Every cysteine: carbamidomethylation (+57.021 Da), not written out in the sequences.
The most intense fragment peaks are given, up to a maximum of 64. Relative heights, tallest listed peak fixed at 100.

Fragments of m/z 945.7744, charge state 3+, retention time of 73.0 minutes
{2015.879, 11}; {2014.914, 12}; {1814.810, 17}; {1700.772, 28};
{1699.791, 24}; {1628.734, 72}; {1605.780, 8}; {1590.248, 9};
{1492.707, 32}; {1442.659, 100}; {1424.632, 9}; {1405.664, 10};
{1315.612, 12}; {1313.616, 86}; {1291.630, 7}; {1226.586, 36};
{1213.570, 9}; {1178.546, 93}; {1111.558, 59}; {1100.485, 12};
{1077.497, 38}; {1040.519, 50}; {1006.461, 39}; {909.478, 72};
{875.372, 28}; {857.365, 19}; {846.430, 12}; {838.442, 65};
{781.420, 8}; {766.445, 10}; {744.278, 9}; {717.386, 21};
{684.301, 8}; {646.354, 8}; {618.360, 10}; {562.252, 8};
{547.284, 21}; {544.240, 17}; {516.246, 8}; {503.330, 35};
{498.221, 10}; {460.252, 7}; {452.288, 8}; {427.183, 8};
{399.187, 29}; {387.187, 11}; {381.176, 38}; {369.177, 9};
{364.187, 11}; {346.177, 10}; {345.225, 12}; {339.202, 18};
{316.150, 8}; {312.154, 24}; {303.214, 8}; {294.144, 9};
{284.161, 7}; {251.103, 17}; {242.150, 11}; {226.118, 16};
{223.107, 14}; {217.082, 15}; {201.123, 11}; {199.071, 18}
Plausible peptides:
#1 ESISYLQSLDAWESDAMAGYDTVKR 99%
Calculated monoisotopic mass: 2834.3069 Da
Precursor mass error: -1.9 ppm
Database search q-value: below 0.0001
Assigned peaks: b2-H2O at 199.071, internal-SI at 201.123, b2 at 217.082, internal-SY-CO at 223.107, internal-LQ at 242.150, internal-SY at 251.103, y2 at 303.214, b3-H2O at 312.154, internal-SLD at 316.150, internal-ISY-H2O at 346.177, internal-ISY at 364.187, internal-SLDA at 387.187, b4-H2O at 399.187, y4 at 503.330, b5-H2O at 562.252, y5 at 618.360, y6 at 781.420, y7 at 838.442, y8 at 909.478, y9 at 1040.519, y10 at 1111.558, y11 at 1226.586, y12 at 1313.616, y13 at 1442.659, y14 at 1628.734, y16 at 1814.810, y18 at 2014.914

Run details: Material from Schistosoma mansoni was analysed. Sample details: material: esophageal fragment; time: adult, 45 days after mouse infection. Cleaved with trypsin.